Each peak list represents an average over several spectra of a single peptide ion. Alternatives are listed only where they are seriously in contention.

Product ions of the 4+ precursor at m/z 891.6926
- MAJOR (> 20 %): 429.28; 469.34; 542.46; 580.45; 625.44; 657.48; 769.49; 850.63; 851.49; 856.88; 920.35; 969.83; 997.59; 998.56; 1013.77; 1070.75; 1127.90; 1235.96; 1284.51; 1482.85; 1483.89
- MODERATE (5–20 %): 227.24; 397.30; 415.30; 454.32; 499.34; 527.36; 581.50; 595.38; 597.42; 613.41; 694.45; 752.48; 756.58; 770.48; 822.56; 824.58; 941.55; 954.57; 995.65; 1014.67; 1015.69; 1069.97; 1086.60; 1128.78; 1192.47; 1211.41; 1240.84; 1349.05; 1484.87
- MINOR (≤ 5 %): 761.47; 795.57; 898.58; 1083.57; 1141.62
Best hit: PLEEGVGSVEPSEDNSVLDKPLEEEEVDAKPVK
Certainty: 99%
Competing matches: n/a
Theoretical neutral mass: 3562.7414 Da
Bond coverage: 15 of 32
Fragment ions:
* 454.32 = y4-NH3
* 469.34 = b4
* 542.46 = y5
* 597.42 = a6
* 625.44 = b6
* 657.48 = y6
* 752.48 = y20+++ or b8-NH3
* 756.58 = y7
* 769.49 = b8
* 770.48 = b8 13C
* 850.63 = b9-H2O or y23-H2O+++
* 856.88 = y23+++
* 920.35 = y16++ or b18++
* 969.83 = y17++
* 997.59 = b10
* 998.56 = b10 13C
* 1014.67 = y9
* 1015.69 = y9 13C
* 1127.90 = y20++
* 1192.47 = y21++
* 1211.41 = b23++
* 1235.96 = y22++
* 1284.51 = y23++
* 1349.05 = y24++
* 1482.85 = y13
* 1483.89 = y13 13C

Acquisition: Organism(s): Zea mays. Acquired with HCD fragmentation. Low-resolution MS/MS; allow 0.5 m/z on fragment masses.